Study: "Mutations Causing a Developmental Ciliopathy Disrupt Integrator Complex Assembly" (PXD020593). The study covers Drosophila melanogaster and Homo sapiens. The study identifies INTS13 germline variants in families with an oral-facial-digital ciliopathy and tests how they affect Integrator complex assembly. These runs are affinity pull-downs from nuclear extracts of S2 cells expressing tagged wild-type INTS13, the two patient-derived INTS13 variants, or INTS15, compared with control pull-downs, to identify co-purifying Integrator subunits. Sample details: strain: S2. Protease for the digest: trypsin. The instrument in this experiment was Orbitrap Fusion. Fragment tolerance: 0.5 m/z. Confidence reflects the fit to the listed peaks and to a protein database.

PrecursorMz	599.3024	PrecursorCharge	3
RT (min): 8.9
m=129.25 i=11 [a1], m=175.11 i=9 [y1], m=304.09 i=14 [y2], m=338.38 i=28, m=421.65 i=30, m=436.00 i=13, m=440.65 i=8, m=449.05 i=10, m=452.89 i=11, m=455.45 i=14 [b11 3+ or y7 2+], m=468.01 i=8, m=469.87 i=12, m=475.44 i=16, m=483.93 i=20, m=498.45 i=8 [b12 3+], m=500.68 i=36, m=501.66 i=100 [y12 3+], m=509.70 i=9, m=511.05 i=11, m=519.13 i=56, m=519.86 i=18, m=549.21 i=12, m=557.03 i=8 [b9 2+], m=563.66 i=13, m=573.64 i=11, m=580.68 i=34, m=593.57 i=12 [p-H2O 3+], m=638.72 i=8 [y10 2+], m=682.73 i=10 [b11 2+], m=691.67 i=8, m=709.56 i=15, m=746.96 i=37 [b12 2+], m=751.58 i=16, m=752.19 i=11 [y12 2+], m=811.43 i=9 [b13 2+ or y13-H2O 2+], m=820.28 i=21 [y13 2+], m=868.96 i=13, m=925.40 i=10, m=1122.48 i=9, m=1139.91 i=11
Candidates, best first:
  RHPERPIPEHNEER, probability 98%
Modifications: none | Cleavages seen: 7 of 13 | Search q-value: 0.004 | Protein match: La protein homolog (La, P40796) | Location: 129-142 | Taxon: Drosophila melanogaster | Precursor neutral mass: 1794.885 Da | Order not fixed by the main ion series: P3-E4, R5-E9, H10-N11